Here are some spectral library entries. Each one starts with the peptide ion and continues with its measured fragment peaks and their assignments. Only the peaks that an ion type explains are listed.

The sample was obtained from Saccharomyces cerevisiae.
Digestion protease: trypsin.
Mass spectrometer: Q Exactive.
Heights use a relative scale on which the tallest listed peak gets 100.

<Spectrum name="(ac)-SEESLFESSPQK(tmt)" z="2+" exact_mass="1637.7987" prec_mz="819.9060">
<m_z>120.081 185.093 189.088 199.072 217.083 230.171 241.083 249.124 259.093 261.161 277.119 328.115 346.126 370.126 376.277 388.136 447.173 457.158 475.169 487.308 504.337 570.243 584.364 601.389 670.415 688.422 775.453 886.489 904.494 1051.564</m_z>
<intensity>23 4 4 26 6 89 85 12 38 5 8 48 12 11 62 42 10 97 15 4 13 18 6 100 5 33 38 8 27 14</intensity>
<annotation>"immonium F" "SP internal" "ES-CO internal" "ES-H2O internal" "ES internal" "cleaved tag" "b2-H2O+" "FE-CO internal" "b2+" "LF internal" "FE internal" "EES-H2O internal" "EES internal" "b3-H2O+" "y1+" "b3+" "a4+" "b4-H2O+" "b4+" "y2-NH3+" "y2+" "b5-H2O+" "y3-NH3+" "y3+" "y4-H2O+" "y4+" "y5+" "y6-H2O+" "y6+" "y7+"</annotation>
</Spectrum>
Confidence in the match: 0.99

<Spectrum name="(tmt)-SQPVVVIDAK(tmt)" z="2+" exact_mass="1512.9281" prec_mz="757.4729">
<m_z>169.134 171.150 197.129 199.145 230.171 289.208 296.197 317.203 325.189 376.277 379.235 395.266 417.267 427.252 445.262 447.314 514.322 542.314 545.315 562.341 613.388 623.379 641.383 675.426 712.456 723.429 740.452 748.471 748.963 774.493 811.527 839.521 873.563 952.607 972.636 1050.612 1067.632 1069.684 1138.678 1180.720 1197.748</m_z>
<intensity>8 2 13 3 100 12 13 42 3 26 3 8 29 10 63 80 2 9 3 26 18 4 37 27 10 3 40 2 4 30 5 28 18 10 5 2 22 38 2 4 2</intensity>
<annotation>"PV-CO internal" "VV-CO internal" "PV internal" "VV internal" "cleaved tag" "a1+" "PVV internal" "b1+" "QPV internal" "y1+" "y5-NH3++" "PVVV internal" "a2+" "b2-H2O+" "b2+" "y2+" "a3+" "b3+" "y3-NH3+" "y3+" "a4+" "b4-H2O+" "b4+" "y4+" "a5+" "b5-NH3+" "b5+" "precursor-H2O++" "precursor-NH3++" "y5+" "a6+" "b6+" "y6+" "b7+" "y7+" "b8-NH3+" "b8+" "y8+" "b9+" "y9-NH3+" "y9+"</annotation>
</Spectrum>
Confidence in the match: 0.99

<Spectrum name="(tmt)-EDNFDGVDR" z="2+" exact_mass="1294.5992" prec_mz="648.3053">
<m_z>112.087 120.081 157.097 157.109 158.093 175.119 215.103 230.078 230.171 263.103 272.125 273.120 290.147 320.124 331.219 359.214 372.188 377.146 429.210 446.237 474.241 544.238 560.289 561.264 571.256 588.284 639.304 707.358 708.334 735.352 805.349 822.375 833.352 850.379 907.401 920.374 937.399 978.476 1006.470 1121.500</m_z>
<intensity>11 20 3 2 18 96 2 3 48 4 3 21 5 2 11 14 3 2 5 100 34 4 6 5 2 31 4 14 3 13 6 26 3 41 34 2 15 6 5 9</intensity>
<annotation>"immonium R-NH3" "immonium F" "GV internal" "y1-H2O+" "y1-NH3+" "y1+" "VD internal" "DN internal" "cleaved tag" "FD internal" "DGV internal" "y2-NH3+" "y2+" "FDG internal" "a1+" "b1+" "y3-NH3+" "DNF internal" "y4-NH3+" "y4+" "b2+" "y5-NH3+" "a3+" "y5+" "b3-NH3+" "b3+" "precursor-H2O++" "a4+" "y6+" "b4+" "y7-NH3+" "y7+" "b5-NH3+" "b5+" "b6+" "y8-NH3+" "y8+" "a7+" "b7+" "b8+"</annotation>
</Spectrum>
Confidence in the match: 0.99

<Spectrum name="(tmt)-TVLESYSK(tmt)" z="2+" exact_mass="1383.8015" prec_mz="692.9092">
<m_z>136.076 230.171 303.224 331.219 376.277 402.292 412.277 430.287 463.309 515.376 543.372 626.373 644.420 672.416 683.906 713.404 731.452 741.435 759.444 824.440 842.448 894.518 904.501 922.512 955.531 1009.543 1054.600</m_z>
<intensity>11 100 10 31 26 9 3 31 15 5 18 9 4 22 4 22 3 3 13 3 14 3 3 4 15 4 10</intensity>
<annotation>"immonium Y" "cleaved tag" "a1+" "b1+" "y1+" "a2+" "b2-H2O+" "b2+" "y2+" "a3+" "b3+" "y3+" "a4+" "b4+" "precursor-H2O++" "y4+" "a5+" "b5-H2O+" "b5+" "y5-H2O+" "y5+" "a6+" "b6-H2O+" "b6+" "y6+" "b7+" "y7+"</annotation>
</Spectrum>
Confidence in the match: 0.99